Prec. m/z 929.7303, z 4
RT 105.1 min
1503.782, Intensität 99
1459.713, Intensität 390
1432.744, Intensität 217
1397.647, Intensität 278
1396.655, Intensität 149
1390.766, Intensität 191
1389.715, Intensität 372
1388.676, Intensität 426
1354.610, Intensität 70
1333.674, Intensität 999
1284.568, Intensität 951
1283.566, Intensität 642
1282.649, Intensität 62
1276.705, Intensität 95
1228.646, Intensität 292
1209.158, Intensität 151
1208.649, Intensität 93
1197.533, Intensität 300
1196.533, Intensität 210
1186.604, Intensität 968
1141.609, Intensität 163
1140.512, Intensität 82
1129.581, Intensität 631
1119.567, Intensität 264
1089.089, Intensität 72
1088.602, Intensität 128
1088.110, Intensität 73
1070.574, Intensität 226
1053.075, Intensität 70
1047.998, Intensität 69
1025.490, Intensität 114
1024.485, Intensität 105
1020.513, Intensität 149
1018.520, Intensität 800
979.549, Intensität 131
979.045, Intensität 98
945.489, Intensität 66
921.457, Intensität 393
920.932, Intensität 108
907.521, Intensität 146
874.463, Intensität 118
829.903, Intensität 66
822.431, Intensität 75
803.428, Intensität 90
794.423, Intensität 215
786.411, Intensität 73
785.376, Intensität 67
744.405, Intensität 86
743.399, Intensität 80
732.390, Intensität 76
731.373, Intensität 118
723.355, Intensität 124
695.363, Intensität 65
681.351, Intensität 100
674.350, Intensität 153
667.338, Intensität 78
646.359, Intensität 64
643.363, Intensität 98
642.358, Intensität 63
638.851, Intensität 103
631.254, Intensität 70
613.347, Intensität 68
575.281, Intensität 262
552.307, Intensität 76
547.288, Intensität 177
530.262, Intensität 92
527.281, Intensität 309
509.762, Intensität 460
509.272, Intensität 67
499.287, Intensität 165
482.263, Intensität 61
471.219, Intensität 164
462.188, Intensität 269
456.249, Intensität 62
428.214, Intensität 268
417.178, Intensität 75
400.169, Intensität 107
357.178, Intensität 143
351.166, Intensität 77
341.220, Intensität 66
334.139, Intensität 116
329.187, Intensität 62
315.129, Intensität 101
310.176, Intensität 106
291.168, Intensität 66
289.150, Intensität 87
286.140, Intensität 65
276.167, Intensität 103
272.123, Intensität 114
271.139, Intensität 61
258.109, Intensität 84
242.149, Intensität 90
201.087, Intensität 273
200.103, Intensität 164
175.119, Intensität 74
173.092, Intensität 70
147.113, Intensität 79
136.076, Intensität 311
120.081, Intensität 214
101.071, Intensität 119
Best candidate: IAQSGRPGPVVVDIPKDVQFATGTYTPPADYSIQK
How sure: good, 90%
Modifications: none | Calculated mass: 3714.9257 Da | Bond coverage: 11 of 34 | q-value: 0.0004 | Residues whose order the peaks leave open: I1-R6, G8-V10, V11-D13, I14-Q19, F20-A21, T22-T24, P28-Q34
Fragment assignments: 101.071 imm. Q | 120.081 imm. F | 136.076 imm. Y | 147.113 y1 | 482.263 b10++ | 509.762 y9++ | 613.347 b6 | 638.851 b13++ | 921.457 y8 | 979.045 b19++ | 979.549 b19++ 13C | 1018.520 y9 | 1088.110 b21++ | 1088.602 b21++ 13C | 1119.567 y10 | 1208.649 b24-H2O++ | 1209.158 b24-NH3++ | 1276.705 b13 | 1282.649 y11 | 1389.715 b27-NH3++ | 1503.782 y28++
Probably co-isolated: ADGLAVFGPSAAAAQLEGSK/2 at m/z 930.48, with 291.168 y3 | 357.178 b4 | 428.214 b5 | 527.281 b6 | 674.350 b7 | 731.373 b8 | 732.390 y7 | 803.428 y8 | 874.463 y9 | 1129.581 y12 | 1186.604 y13 | 1333.674 y14 | 1432.744 y15

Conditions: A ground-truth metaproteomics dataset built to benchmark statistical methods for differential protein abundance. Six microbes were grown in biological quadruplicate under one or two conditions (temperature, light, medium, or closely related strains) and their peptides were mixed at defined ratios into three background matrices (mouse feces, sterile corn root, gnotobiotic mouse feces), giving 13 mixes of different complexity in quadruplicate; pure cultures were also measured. Digestion enzyme: trypsin. MS2 spectra: HCD, acquired on Orbitrap Exploris 480.